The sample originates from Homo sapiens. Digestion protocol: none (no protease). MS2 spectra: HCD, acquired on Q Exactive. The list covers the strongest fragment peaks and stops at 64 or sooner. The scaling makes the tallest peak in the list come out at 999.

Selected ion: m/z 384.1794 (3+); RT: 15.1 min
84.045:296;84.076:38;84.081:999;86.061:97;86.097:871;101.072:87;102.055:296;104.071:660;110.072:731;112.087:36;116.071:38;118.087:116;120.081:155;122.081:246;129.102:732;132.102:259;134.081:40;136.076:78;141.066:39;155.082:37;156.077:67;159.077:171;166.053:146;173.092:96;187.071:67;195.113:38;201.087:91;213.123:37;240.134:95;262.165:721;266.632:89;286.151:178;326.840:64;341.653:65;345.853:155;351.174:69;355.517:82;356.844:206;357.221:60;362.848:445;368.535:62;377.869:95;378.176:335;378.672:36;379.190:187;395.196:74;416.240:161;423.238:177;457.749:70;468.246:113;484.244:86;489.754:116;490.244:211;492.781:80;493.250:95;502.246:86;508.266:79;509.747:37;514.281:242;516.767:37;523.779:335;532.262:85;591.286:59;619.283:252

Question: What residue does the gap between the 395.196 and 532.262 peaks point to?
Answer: The distance between the peaks is 137.066, which fits the residue mass of histidine (H), 137.059.

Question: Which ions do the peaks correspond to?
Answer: y1 +M(ox) (166.053) | y3 +TK (395.196) | y4 +H (532.262) | y4++ (266.632) | b2 +RE (286.151) | b4 +FG (490.244) | b5 +E (619.283) | b6++ +H (378.672) | b8++ +TK (493.250) | b8-H2O++ (484.244) | a5 (591.286) | precursor-CH4SO+++ (362.848) | precursor-H2O+++ (378.176) | immonium E-H2O (84.045) | immonium K-NH3 (84.081) | immonium E (102.055) | immonium H (110.072) | immonium R-NH3 (112.087) | immonium F (120.081)

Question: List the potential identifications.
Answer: REFGEHTKM(ox) (confidence 0.90)

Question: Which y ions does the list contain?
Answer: y1, y3 and y4.